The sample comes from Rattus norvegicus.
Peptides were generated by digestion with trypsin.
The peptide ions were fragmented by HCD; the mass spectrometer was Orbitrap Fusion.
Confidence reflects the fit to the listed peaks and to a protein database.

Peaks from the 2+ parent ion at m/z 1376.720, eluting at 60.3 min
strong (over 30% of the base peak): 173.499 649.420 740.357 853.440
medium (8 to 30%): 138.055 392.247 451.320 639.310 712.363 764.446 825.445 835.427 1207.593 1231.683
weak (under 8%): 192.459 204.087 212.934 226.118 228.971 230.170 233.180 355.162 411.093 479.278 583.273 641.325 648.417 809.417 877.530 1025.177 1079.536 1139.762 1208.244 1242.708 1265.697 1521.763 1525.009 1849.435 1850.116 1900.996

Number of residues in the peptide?
Residue count: 20.

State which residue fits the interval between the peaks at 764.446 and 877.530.
Subtraction gives 113.084, which matches the residue mass of leucine or isoleucine (L/I) (113.084).

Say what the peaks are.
{"y1 +K(+304.21)": 451.320, "y3 +PT": 649.420, "y4 +D": 764.446, "y5 +I": 877.530, "y8 +PQE": 1231.683, "b1 +(+304.21)-S": 392.247, "b2 +S": 479.278, "b3 +C(+57.02)": 639.310, "b4 +T": 740.357, "b5 +L": 853.440, "b7 +PE": 1079.536, "b9 +GA": 1207.593, "b12 +NSL": 1521.763, "b5-H2O": 835.427, "a4": 712.363, "a5": 825.445, "int PQ": 226.118, "int PQE": 355.162, "int PQEID": 583.273}

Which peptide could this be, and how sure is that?
1. (+304.21)-SSC(+57.02)TLPEGANSLPQEIDPTK(+304.21) - 99%

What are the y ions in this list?
y1, y3, y4, y5 and y8.

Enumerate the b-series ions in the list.
b1, b2, b3, b4, b5, b7, b9 and b12.

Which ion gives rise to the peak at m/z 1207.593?
m/z 1207.593 represents b9, namely the first 9 residues (SSCTLPEGA), charge 1+.

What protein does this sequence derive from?
Transmembrane 9 superfamily member 4 (Tm9sf4, Q4KLL4), residues 226 to 245.